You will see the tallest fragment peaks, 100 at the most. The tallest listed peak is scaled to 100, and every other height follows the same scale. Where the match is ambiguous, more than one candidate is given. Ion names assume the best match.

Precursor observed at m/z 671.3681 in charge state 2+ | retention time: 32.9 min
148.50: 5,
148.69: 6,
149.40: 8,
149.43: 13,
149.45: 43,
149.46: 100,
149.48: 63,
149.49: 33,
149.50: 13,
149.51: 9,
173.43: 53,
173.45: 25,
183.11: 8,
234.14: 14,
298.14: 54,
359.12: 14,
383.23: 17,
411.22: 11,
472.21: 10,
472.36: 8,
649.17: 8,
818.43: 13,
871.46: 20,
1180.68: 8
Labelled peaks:
234.14	y2 +SK
818.43	y7
183.11	b2 +[Delta:H(2)C(2)]-VG
298.14	b3 +D
411.22	b4 +L
383.23	a4
Best candidate: [Delta:H(2)C(2)]-VGDLIDENLISK
Certainty: 40%
Precursor neutral mass: 1340.722 Da

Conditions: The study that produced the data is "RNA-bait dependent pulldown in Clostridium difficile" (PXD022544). Sampled organism(s): Clostridioides difficile 630. Conditions of this sample: strain: 630; material: cell lysate; extract: RNA-bait pull-down eluate (streptavidin beads). Enzymatic digestion was performed using trypsin. Spectra were recorded on Orbitrap Fusion using HCD fragmentation.